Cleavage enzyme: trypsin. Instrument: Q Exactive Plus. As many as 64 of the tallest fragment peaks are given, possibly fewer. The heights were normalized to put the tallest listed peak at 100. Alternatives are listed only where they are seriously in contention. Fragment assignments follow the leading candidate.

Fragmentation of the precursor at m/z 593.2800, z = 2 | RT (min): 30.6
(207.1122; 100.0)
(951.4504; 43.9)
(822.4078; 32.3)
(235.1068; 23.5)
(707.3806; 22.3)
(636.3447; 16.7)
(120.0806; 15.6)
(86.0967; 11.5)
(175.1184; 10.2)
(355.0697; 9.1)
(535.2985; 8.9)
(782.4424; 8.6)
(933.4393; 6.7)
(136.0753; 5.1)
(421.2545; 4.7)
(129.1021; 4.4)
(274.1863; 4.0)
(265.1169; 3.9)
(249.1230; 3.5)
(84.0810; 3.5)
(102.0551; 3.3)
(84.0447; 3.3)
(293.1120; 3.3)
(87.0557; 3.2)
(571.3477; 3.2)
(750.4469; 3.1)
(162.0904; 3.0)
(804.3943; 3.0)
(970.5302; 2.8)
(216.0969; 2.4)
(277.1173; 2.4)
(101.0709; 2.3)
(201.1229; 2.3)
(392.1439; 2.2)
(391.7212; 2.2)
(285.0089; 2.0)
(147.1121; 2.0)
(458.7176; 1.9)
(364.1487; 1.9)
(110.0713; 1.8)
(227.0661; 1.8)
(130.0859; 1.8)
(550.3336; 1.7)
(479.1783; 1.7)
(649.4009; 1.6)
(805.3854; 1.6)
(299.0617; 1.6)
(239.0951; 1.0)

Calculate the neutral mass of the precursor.
1184.545 Da = 2 × (m/z − 1.00728).

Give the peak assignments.
imm E-H2O: 84.0447
imm N: 87.0557
imm E: 102.0551
imm F: 120.0806
y1: 175.1184
a2: 207.1122
internal-TN: 216.0969
b2: 235.1068
internal-FE-CO: 249.1230
y2: 274.1863
internal-FE: 277.1173
b3: 364.1487
internal-FED: 392.1439
y3: 421.2545
b4: 479.1783
y4: 535.2985
y5: 636.3447
y6: 707.3806
y7-H2O: 804.3943
y7-NH3: 805.3854
y7: 822.4078
y8-H2O: 933.4393
y8: 951.4504

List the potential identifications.
SFEDATNFVR
Match confidence: 0.99